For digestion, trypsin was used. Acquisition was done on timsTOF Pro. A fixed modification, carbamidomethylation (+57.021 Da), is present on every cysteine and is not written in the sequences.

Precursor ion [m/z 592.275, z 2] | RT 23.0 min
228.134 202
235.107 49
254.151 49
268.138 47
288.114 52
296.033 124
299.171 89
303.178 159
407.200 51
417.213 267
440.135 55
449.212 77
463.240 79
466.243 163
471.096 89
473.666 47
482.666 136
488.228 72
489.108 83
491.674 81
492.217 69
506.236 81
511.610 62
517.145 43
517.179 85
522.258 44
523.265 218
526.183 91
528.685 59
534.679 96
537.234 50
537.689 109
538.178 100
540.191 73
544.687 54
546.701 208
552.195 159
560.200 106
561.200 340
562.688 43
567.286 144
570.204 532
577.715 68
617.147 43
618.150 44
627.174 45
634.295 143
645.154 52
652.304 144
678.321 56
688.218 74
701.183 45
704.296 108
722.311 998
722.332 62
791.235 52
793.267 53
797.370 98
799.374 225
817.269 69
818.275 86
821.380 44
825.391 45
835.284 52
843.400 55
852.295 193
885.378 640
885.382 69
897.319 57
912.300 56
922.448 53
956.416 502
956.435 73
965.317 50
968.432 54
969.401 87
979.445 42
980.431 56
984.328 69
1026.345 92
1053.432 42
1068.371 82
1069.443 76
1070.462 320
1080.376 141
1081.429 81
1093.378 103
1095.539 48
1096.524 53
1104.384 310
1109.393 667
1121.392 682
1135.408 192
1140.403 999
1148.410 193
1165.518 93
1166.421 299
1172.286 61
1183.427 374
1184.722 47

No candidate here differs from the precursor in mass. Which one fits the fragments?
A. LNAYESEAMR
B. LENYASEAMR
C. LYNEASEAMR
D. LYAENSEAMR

LNAYESEAMR (A).

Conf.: 0.99
Interpreted peaks: 506.236 is y4 | 722.311 is y6 | 885.378 is y7 | 956.416 is y8 | 1070.462 is y9 | 228.134 is b2 | 299.171 is b3 | 678.321 is b6 | 488.228 is y4-H2O | 704.296 is y6-H2O | 1053.432 is y9-NH3